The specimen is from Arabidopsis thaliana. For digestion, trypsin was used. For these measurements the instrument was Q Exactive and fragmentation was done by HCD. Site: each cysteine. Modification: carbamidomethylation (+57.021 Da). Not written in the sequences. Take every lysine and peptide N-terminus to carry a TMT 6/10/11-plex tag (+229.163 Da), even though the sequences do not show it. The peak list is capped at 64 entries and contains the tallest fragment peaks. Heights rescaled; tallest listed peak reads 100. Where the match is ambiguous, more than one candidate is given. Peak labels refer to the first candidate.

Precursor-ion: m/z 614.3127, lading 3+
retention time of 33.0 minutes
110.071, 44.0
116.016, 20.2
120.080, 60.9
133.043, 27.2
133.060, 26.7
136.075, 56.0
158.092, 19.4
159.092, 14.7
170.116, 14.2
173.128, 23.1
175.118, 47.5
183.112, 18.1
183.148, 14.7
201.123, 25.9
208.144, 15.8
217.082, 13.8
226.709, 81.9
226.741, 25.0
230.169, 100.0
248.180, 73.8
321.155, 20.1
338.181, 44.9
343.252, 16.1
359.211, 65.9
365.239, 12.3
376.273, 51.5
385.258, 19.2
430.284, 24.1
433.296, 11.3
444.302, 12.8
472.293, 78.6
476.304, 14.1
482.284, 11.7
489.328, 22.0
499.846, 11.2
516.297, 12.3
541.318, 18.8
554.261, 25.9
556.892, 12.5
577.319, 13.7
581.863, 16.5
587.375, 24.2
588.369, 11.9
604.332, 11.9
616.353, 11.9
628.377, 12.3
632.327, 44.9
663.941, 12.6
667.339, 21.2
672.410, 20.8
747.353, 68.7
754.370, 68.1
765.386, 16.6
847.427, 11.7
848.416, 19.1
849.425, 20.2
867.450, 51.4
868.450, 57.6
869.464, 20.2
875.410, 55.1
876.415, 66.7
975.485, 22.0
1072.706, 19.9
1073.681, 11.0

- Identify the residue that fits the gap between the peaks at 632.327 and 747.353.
  Peak-to-peak difference 115.026; matches aspartate (D), residue mass 115.027.

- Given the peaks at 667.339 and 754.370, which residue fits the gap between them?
  Gap of 87.031 observed, consistent with residue mass 87.032 for serine (S).

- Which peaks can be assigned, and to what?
  imm(C(cam)) (133.043) | imm(Y) (136.075) | y1-NH3 (158.092) | y1 (175.118) | cleaved tag (230.169) | y2-NH3 (321.155) | y2 (338.181) | b1 (359.211) | a2 (444.302) | b2 (472.293) | a3 (604.332) | b3 (632.327) | y5 (667.339) | b4 (747.353) | y6 (754.370) | y7 (867.450) | b5 (875.410)

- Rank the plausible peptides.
  ELCDQVLSLSEYR (confidence 0.99)

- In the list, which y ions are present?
  y1, y2, y5, y6 and y7.

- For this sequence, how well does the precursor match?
  Theoretical m/z = 614.3153, thus error = -4.2 ppm.

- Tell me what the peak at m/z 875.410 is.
  The ion at m/z 875.410 is b5, corresponding to the first 5 residues (ELCDQ), charge 1+.